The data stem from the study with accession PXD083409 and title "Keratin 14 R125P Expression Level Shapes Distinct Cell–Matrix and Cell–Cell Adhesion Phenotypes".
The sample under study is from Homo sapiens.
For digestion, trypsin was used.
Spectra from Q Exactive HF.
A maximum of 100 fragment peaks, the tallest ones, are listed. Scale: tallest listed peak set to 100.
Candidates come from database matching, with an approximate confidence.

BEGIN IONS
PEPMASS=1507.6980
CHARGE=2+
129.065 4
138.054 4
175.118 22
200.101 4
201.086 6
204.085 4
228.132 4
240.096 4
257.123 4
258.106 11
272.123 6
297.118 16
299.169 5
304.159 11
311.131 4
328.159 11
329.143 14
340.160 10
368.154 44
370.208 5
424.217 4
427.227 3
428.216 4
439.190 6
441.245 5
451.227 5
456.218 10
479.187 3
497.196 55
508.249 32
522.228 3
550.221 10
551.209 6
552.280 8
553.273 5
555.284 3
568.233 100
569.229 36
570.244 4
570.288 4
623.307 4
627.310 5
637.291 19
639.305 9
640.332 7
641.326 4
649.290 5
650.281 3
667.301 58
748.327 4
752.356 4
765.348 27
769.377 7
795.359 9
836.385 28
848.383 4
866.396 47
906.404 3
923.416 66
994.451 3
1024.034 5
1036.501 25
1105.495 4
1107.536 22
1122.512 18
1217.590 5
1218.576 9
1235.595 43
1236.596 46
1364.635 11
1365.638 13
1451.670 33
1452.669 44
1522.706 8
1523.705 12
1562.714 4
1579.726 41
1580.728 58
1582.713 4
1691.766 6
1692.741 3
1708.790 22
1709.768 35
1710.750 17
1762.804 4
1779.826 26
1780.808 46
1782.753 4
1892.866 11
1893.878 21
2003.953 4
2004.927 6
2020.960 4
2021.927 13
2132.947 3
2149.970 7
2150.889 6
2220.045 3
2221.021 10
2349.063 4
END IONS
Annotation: y1 = 175.118, y2 = 304.159, y3 = 451.227, y4 = 508.249, y5 = 637.291, y6 = 765.348, y7 = 836.385, y8 = 923.416, y9 = 1036.501, y10 = 1107.536, y12 = 1364.635, y13 = 1451.670, y14 = 1522.706, y15 = 1579.726, y19 = 2020.960, y21 = 2220.045, b2 = 240.096, b3 = 297.118, b4 = 368.154, b5 = 497.196, b6 = 568.233, b7 = 667.301, b8 = 795.359, b9 = 866.396, b10 = 994.451, b11 = 1122.512, b12 = 1235.595, y6-NH3 = 748.327, b5-H2O = 479.187, b6-H2O = 550.221, b6-NH3 = 551.209, b7-H2O = 649.290, b9-H2O = 848.383, b11-NH3 = 1105.495, b12-H2O = 1217.590, b12-NH3 = 1218.576, a4 = 340.160, a7 = 639.305, int. GA = 129.065, int. QA = 200.101, int. AE = 201.086, int. VQ = 228.132, int. QQ = 257.123, int. EQ = 258.106, int. AEA = 272.123, int. AVQ = 299.169, int. EQA-H2O = 311.131, int. QAQ = 328.159, int. EQA = 329.143, int. QQL = 370.208, int. VQAQ = 427.227, int. AQQL = 441.245, int. QAQQ = 456.218, b12 isotope = 1236.596, y12 isotope = 1365.638, y13 isotope = 1452.669, y14 isotope = 1523.705, y15 isotope = 1580.728
Likeliest peptide: [Gln->pyro-Glu]-QQGAEAVQAQQLAEGASEQALSAQEGFER, 90%
Mods: cyclisation to pyroglutamate on the N-terminus | Molecular formula: C125H196N38O49 | Theoretical neutral mass: 3013.4013 Da | Bonds covered: 25 of 28 | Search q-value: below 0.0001 | Organism: Homo sapiens | Order taken from the database: Q1-Q2, A13-E14, E18-Q19